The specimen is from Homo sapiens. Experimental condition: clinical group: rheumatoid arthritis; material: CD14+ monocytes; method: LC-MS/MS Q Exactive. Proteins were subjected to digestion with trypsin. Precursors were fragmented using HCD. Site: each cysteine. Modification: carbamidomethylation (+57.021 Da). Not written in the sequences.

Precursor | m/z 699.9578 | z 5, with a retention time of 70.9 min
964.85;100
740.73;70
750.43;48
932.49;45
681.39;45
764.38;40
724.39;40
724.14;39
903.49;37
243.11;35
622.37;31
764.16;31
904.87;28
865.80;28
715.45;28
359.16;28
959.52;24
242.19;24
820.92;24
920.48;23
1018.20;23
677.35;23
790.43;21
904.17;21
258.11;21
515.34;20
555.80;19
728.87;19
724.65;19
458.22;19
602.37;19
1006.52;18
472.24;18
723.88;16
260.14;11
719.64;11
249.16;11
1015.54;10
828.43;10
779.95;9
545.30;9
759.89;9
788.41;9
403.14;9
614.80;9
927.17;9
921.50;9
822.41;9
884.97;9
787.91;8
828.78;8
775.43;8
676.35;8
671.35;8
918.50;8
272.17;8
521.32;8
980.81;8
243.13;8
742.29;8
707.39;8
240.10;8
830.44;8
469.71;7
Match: AEGGQCPSLLFDLRDETRNVGSQTLQTFKAR via the M+1 peak, probability 85%
Chemical formula: C148H240N46O50S
Calculated mass: 3493.7372 Da
Intensity explained: 39%
Peak annotations:
m/z 521.32: y(4)
m/z 622.37: y(5)
m/z 750.43: y(6)
m/z 918.50: y(16)(2+)
m/z 740.73: y(19)(3+)
m/z 865.80: y(22)(3+)
m/z 903.49: y(23)(3+)
m/z 932.49: y(24)(3+)
m/z 964.85: y(25)(3+)
m/z 1018.20: y(26)(3+)
m/z 258.11: b(3)
m/z 240.10: b(3)-H2O
m/z 764.38: b(14)-NH3(2+)
m/z 243.11: internal GGQ
m/z 403.14: internal GGQC